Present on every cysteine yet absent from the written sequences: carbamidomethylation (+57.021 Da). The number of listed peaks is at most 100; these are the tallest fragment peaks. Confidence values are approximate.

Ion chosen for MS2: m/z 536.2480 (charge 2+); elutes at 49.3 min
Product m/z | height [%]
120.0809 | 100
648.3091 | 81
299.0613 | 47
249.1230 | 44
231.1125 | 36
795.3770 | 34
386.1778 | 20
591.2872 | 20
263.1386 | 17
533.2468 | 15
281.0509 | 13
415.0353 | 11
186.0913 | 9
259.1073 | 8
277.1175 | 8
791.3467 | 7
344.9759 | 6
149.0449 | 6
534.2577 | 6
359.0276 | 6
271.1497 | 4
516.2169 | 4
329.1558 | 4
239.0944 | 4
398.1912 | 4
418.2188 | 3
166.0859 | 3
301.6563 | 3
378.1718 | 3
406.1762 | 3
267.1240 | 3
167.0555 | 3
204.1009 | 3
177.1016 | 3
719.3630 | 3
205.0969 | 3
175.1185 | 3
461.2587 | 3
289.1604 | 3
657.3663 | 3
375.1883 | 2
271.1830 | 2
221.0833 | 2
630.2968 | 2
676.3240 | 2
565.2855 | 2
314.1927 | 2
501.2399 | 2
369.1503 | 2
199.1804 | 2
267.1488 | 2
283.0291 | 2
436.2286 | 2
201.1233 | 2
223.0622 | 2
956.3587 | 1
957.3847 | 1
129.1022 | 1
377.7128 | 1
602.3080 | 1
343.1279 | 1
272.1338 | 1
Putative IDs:
1) EFFGGRDPF | 99%
Modified residues: none; Calculated mass: 1070.4821 Da; Share of listed intensity explained: 62%; Cleavages seen: 5 of 8; Measured neutral mass: 1070.481 Da; Stretches of unproven order: E1-F2, G5-D7
Assigned peaks:
120.08,imm F
166.09,y1
177.10,FG-CO internal
205.10,FG internal
249.12,a2
259.11,b2-H2O
263.14,y2
271.15,GGR internal
272.13,RD internal
277.12,b2
329.16,GRD internal
386.18,GGRD internal
398.19,y7²⁺
406.18,b3-H2O
418.22,FGGR internal
591.29,y5
630.30,y6-H2O
648.31,y6
676.32,b6-H2O
791.35,b7-H2O
795.38,y7

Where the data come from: Origin (species): Homo sapiens. Fragmentation type: HCD.